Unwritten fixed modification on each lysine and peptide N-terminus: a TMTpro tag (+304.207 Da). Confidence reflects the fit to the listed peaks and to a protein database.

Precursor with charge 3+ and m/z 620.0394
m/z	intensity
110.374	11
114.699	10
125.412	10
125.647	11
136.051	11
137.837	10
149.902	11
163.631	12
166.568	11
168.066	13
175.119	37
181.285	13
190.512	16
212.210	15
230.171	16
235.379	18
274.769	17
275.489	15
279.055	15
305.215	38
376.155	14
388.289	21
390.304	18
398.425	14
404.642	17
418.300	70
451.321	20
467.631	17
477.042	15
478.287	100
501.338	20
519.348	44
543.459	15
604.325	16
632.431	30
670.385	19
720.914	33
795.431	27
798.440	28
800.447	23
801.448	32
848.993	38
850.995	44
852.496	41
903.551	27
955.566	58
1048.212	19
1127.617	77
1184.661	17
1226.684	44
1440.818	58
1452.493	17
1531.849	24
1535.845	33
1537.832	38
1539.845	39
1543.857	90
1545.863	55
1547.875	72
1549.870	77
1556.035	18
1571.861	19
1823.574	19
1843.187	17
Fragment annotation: 175.12 (y1) | 955.57 (y6) | 478.29 (y6²⁺) | 1127.62 (y8) | 1226.68 (y9) | 670.39 (y10²⁺) | 1440.82 (y11) | 720.91 (y11²⁺) | 418.30 (b1) | 519.35 (b2) | 632.43 (b3) | 903.55 (b6) | 501.34 (b2-H2O) | 390.30 (a1) | 305.22 (cleaved tag)
Suggested sequence: LTIVGDGKYGAR
How sure: firm
Modified residues: only the fixed ones
Molecular formula: C71[13C]14H142N18[15N]4O23
Error: -0.3 ppm
Matched intensity: 36%
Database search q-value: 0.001
From protein: Glutamate receptor 2 (Gria2, P23819)
Measured neutral mass: 1857.096 Da

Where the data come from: Sample from Mus musculus. Conditions of this sample: strain: Ts65Dn x B6C3F1 offspring; material: cerebral cortex synaptic fraction; extract: Triton-insoluble synaptic fraction. Proteins were cut into peptides with trypsin. Note that the instrument was Orbitrap Fusion.